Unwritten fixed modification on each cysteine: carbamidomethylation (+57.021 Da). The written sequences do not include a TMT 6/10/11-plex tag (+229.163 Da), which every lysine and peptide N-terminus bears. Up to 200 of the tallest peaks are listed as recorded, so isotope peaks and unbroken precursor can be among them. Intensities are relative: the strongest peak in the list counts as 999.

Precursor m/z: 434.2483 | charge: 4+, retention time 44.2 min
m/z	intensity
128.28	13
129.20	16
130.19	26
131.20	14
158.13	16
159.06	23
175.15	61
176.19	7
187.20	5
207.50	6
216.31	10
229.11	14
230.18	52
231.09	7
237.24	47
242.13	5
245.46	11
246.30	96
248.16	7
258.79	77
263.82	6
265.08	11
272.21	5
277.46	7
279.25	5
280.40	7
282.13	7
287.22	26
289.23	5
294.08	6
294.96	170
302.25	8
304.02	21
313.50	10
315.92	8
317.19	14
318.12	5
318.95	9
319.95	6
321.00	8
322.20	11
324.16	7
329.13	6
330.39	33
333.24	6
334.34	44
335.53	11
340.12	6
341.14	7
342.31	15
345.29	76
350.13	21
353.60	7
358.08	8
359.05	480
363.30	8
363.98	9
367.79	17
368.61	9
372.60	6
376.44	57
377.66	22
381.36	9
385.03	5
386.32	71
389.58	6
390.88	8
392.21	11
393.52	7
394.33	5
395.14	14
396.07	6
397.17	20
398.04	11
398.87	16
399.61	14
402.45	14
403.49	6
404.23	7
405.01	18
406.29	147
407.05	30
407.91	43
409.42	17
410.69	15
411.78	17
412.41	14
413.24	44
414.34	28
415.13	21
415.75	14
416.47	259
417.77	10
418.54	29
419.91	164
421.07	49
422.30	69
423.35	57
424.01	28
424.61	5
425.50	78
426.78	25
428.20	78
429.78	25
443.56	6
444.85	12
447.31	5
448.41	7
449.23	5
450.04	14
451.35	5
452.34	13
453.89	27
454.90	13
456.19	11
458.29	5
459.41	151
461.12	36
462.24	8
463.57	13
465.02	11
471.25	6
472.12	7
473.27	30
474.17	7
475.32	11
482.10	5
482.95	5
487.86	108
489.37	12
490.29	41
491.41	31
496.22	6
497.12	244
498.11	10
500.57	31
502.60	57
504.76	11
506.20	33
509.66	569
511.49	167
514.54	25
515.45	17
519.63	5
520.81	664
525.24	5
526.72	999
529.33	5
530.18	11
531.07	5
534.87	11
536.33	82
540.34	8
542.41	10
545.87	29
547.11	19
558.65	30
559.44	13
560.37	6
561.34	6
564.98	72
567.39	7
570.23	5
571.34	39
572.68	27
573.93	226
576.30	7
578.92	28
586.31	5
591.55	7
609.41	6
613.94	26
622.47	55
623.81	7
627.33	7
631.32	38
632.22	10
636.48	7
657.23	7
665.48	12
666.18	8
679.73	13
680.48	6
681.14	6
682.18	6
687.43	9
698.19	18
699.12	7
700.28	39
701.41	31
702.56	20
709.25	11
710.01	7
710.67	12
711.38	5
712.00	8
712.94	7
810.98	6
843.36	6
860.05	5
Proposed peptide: SRDEWDKLAR (confidence 95%)
Mass error: +0.9 ppm | Matched intensity: 33% | Bonds covered: 6 of 9 | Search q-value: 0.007 | From protein: AMP deaminase 2 (AMPD2, Q01433) | Organism: Homo sapiens | Measured neutral mass: 1732.964 Da
Peak identities:
  175.15 y1
  246.30 y2
  416.47 y5^2
  573.93 y7^2
  631.32 y8^2
  473.27 b2
  294.96 b3^2
  459.41 b7^3
  497.12 b8^3
  520.81 b9^3
  509.66 y6^2 or b6^2
  159.06 Imm-W
  474.17 b2 isotope

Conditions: Biological source: Homo sapiens. enzyme=trypsin. Instrument and fragmentation method: Orbitrap Fusion, CID. Low-resolution MS/MS; allow 0.5 m/z on fragment masses.